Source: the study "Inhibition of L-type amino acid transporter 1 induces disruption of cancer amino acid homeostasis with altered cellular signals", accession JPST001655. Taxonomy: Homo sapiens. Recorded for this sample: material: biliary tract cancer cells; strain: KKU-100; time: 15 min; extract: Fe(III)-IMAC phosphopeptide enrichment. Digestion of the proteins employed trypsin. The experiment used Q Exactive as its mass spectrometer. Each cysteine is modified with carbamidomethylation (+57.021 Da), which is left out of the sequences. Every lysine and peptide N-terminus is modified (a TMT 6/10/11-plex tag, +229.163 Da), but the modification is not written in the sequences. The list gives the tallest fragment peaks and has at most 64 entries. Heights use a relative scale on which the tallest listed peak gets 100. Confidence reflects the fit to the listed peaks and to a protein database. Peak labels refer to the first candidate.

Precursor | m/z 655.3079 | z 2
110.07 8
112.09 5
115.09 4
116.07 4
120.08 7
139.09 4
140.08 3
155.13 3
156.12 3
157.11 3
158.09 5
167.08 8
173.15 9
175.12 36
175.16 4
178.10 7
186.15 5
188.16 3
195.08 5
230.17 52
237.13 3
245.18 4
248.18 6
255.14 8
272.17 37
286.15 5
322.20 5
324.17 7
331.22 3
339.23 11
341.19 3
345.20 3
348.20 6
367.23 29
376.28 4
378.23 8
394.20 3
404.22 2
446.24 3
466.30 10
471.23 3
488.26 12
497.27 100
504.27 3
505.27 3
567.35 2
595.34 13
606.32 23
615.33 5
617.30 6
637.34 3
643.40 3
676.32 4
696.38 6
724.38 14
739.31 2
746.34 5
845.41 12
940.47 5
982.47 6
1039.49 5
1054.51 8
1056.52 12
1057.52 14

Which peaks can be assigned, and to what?
y1: 175.12
y2: 272.17
b1: 367.23
b2: 466.30
b3: 595.34
b4: 724.38
y1-H2O: 157.11
y1-NH3: 158.09
y2-NH3: 255.14
y3-H3PO4: 341.19
y4-H3PO4: 488.26
y5-H3PO4: 617.30
y6-H3PO4: 746.34
y7-H3PO4: 845.41
b6-H3PO4: 940.47
a1: 339.23
a3: 567.35
a4: 696.38
parent-H3PO4²⁺: 606.32
imm. H: 110.07
imm. R-NH3: 112.09
imm. F: 120.08
cleaved tag: 230.17

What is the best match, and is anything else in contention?
HVEEFS(ph)PR, firm

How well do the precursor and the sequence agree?
The expected m/z is 655.3106, making the error -4.1 ppm.

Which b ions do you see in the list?
b1, b2, b3 and b4.